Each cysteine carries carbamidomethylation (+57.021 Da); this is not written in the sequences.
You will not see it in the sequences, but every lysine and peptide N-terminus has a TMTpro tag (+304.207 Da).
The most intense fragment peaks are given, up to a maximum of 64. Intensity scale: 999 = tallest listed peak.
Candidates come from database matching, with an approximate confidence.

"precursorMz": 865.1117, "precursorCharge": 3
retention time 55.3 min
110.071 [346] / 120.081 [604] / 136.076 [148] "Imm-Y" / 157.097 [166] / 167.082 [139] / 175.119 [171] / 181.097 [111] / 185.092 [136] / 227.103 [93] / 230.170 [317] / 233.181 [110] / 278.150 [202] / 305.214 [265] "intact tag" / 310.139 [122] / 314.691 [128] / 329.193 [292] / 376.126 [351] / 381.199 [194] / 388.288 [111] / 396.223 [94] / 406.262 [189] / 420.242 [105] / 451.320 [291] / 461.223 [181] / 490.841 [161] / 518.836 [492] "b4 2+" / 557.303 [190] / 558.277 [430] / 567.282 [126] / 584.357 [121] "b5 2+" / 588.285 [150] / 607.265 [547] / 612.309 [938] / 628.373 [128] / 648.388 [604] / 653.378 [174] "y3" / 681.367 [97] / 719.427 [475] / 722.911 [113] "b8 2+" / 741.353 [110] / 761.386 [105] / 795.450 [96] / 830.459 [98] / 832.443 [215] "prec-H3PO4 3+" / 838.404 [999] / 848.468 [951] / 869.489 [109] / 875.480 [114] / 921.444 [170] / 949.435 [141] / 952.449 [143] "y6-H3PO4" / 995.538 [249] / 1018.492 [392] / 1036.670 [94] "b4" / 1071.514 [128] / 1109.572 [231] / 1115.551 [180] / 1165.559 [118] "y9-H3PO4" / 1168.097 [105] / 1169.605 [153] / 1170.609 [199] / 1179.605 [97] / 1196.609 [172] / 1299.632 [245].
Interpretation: KLADMYGGVDS(ph)DKDS
Chance of being right: 0.90
Modified residues: phosphorylation on S11 | Precursor error: +6.5 ppm | Bond coverage: 4 of 14 | Neutral mass: 2592.313 Da

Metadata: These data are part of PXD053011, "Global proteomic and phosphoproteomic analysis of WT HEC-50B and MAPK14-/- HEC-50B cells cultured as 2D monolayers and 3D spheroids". This sample is of Homo sapiens origin. The sample: strain: HEC-50B; material: cells; time: 12 days culture; extract: phosphopeptides (Fe-NTA enrichment); mixed conditions: wild type and MAPK14 knockout, 2D monolayer and 3D spheroid; fraction: 4. Proteolysis: trypsin. Mass spectrometer: Orbitrap Exploris 480. Fragmentation method: HCD.